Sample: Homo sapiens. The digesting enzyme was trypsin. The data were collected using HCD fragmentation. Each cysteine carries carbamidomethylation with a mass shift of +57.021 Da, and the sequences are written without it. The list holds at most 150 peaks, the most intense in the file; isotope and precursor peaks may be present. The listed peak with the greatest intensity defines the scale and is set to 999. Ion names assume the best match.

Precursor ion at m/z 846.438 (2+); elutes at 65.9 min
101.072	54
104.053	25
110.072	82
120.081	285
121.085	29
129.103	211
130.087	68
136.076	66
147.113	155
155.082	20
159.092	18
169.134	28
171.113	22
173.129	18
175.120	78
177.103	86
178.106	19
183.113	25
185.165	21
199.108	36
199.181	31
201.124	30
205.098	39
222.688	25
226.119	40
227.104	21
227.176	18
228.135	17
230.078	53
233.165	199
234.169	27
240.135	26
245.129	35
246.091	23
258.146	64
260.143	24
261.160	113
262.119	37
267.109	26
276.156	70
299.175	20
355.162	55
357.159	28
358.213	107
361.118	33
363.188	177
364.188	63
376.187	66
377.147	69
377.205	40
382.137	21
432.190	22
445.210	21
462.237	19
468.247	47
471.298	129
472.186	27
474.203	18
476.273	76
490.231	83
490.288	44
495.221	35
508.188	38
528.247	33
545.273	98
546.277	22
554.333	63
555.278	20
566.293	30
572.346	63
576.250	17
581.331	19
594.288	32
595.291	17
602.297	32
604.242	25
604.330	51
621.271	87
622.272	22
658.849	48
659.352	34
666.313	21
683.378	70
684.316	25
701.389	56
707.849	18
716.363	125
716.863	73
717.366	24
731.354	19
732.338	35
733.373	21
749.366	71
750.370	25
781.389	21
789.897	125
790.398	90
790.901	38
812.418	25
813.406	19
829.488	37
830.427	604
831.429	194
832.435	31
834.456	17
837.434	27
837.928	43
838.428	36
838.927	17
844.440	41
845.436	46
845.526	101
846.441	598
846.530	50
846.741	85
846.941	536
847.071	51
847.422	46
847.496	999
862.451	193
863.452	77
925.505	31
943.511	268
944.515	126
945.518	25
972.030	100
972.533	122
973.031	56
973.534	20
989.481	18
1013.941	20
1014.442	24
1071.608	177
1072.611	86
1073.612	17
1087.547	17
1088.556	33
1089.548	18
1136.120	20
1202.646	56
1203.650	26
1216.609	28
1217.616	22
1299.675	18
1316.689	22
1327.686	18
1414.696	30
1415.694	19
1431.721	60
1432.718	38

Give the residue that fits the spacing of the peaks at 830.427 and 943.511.
Delta = 113.084; match: leucine or isoleucine (L/I) (residue mass 113.084).

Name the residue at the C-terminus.
Residue: lysine (K).

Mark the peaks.
147.113 [y(1)], 276.156 [y(2)], 363.188 [y(3)], 476.273 [y(4)], 604.330 [y(5)], 733.373 [y(6)], 830.427 [y(7)], 943.511 [y(8)], 1071.608 [y(9)], 1202.646 [y(10)], 1316.689 [y(11)], 658.849 [y(11)^2+], 1431.721 [y(12)], 716.363 [y(12)^2+], 789.897 [y(13)^2+], 261.160 [b(2)], 376.187 [b(3)], 490.231 [b(4)], 621.271 [b(5)], 749.366 [b(6)], 862.451 [b(7)], 1088.556 [b(9)], 1216.609 [b(10)], 129.103 [y(1)-H2O], 130.087 [y(1)-NH3], 258.146 [y(2)-H2O], 812.418 [y(7)-H2O], 813.406 [y(7)-NH3], 925.505 [y(8)-H2O], 1299.675 [y(11)-NH3], 1414.696 [y(12)-NH3], 707.849 [y(12)-NH3^2+], 781.389 [y(13)-NH3^2+], 604.242 [b(5)-NH3], 731.354 [b(6)-H2O], 732.338 [b(6)-NH3], 844.440 [b(7)-H2O], 233.165 [a(2)], 462.237 [a(4)], 834.456 [a(7)], 837.434 [p-H2O^2+], 837.928 [p-NH3^2+], 846.441 [p^2+], 173.129 [int(LS-CO)], 183.113 [int(LS-H2O)], 199.108 [int(PE-CO)], 201.124 [int(LS)], 227.104 [int(PE)], 230.078 [int(DN)], 246.091 [int(NM)], 260.143 [int(MK)], 355.162 [int(PEQ)], 361.118 [int(DNM)], 377.147 [int(FDN)], 468.247 [int(LPEQ)], 508.188 [int(FDNM)], 555.278 [int(PEQLS)], 101.072 [immonium Q], 104.053 [immonium M], 120.081 [immonium F], 121.085 [immonium F isotope], 234.169 [a(2) isotope], 364.188 [y(3) isotope], 622.272 [b(5) isotope], 659.352 [y(11)^2+ isotope], 716.863 [y(12)^2+ isotope], 717.366 [y(12)^2+ 2nd isotope], 750.370 [b(6) isotope], 790.398 [y(13)^2+ isotope], 790.901 [y(13)^2+ 2nd isotope], 831.429 [y(7) isotope], 832.435 [y(7) 2nd isotope], 838.428 [p-NH3^2+ isotope], 838.927 [p-NH3^2+ 2nd isotope], 846.941 [p^2+ isotope], 863.452 [b(7) isotope], 944.515 [y(8) isotope], 945.518 [y(8) 2nd isotope], 1072.611 [y(9) isotope], 1073.612 [y(9) 2nd isotope], 1203.650 [y(10) isotope], 1217.616 [b(10) isotope], 1415.694 [y(12)-NH3 isotope], 1432.718 [y(12) isotope]

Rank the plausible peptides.
IFDNMKLPEQLSEK
Posterior probability: 99%

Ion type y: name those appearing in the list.
y1, y2, y3, y4, y5, y6, y7, y8, y9, y10, y11, y12 and y13.